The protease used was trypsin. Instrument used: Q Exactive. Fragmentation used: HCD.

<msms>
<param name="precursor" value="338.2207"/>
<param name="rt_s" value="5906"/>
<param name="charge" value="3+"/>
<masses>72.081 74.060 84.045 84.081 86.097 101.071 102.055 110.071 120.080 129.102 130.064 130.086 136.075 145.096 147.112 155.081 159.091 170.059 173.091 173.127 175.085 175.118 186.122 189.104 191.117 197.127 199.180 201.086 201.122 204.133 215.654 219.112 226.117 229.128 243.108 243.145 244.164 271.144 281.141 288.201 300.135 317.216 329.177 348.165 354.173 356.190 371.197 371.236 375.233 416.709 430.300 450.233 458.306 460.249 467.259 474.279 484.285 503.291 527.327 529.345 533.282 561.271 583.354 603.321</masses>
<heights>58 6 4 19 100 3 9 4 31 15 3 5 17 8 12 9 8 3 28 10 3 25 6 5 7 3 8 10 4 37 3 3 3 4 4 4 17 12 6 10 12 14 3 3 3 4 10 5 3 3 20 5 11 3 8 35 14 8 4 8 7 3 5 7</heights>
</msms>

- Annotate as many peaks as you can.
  [(147.112, "y1"), (74.060, "y1++"), (204.133, "y2"), (317.216, "y3"), (430.300, "y4"), (215.654, "y4++"), (243.145, "b2"), (484.285, "b4"), (583.354, "b5"), (129.102, "y1-H2O"), (130.086, "y1-NH3"), (186.122, "y2-H2O"), (226.117, "b2-NH3"), (354.173, "b3-NH3"), (467.259, "b4-NH3"), (243.108, "internal NQ"), (356.190, "internal NQL"), (72.081, "Imm-V"), (84.045, "Imm-Q-NH3"), (84.081, "Imm-K-NH3"), (86.097, "Imm-L/I"), (101.071, "Imm-Q")]

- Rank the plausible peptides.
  {"KNQLVLIGK": 0.99}

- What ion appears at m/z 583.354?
  m/z 583.354 is assigned as b5, that is, the first 5 residues (KNQLV), charge 1+.